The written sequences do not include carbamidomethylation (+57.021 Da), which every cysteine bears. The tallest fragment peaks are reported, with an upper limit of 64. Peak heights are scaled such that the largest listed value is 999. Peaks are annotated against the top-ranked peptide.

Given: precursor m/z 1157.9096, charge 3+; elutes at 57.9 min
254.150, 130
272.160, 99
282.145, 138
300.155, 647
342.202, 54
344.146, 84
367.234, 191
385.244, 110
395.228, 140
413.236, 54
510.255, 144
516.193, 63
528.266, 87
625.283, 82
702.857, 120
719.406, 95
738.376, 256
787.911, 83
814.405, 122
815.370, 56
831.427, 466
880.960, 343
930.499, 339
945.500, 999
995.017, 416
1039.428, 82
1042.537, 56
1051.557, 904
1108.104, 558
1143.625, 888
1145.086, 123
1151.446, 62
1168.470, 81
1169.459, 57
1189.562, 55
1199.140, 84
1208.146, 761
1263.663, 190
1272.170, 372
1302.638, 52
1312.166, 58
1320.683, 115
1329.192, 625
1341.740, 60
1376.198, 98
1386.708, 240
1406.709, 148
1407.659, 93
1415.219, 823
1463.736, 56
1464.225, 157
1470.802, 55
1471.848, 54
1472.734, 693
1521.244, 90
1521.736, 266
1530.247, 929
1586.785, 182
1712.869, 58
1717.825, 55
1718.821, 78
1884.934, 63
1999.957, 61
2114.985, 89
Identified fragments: 719.41 y_6 | 945.50 y_8 | 702.86 y_12++ | 738.38 y_13++ | 787.91 y_14++ | 831.43 y_15++ | 880.96 y_16++ | 930.50 y_17++ | 995.02 y_18++ | 1051.56 y_19++ | 1108.10 y_20++ | 1143.63 y_21++ | 1208.15 y_22++ | 1272.17 y_23++ | 1329.19 y_24++ | 1386.71 y_25++ | 1415.22 y_26++ | 1472.73 y_27++ | 1530.25 y_28++ | 1586.79 y_29++ | 300.16 b_3 | 413.24 b_4 | 528.27 b_5 | 1199.14 y_22-H2O++ | 1263.66 y_23-NH3++ | 1320.68 y_24-NH3++ | 1406.71 y_26-NH3++ | 1463.74 y_27-H2O++ | 1464.23 y_27-NH3++ | 1521.24 y_28-H2O++ | 1521.74 y_28-NH3++ | 282.15 b_3-H2O | 395.23 b_4-H2O | 510.26 b_5-H2O | 625.28 b_6-H2O | 1039.43 b_10-H2O | 1168.47 b_11-H2O | 1169.46 b_11-NH3 | 272.16 a_3 | 385.24 a_4 | 342.20 int LLD | 344.15 int LDD
ID: EGLLDDGDNQEAILEVVSVASTRDPEQTTTLR (secure)
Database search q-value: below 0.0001 | Protein: Chaperone protein HtpG (htpG, Q0RIP0) | Protein positions: 400-431 | Precursor neutral mass: 3470.707 Da | Stretches of unproven order: E1-L3, S21-D24, P25-E26, Q27-R32
Probable co-eluting peptide: VASLIISNDVLNNFPADDLQR, 2+, precursor 1157.61. Ions: 814.41 y_7 | 1189.56 y_10 | 1302.64 y_11 | 1717.83 y_15

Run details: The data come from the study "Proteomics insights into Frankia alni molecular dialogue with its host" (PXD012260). Source organism: Frankia alni ACN14a. Recorded for this sample: strain: ACN14a. The protein sample was treated with trypsin for digestion. Instrument: Q Exactive.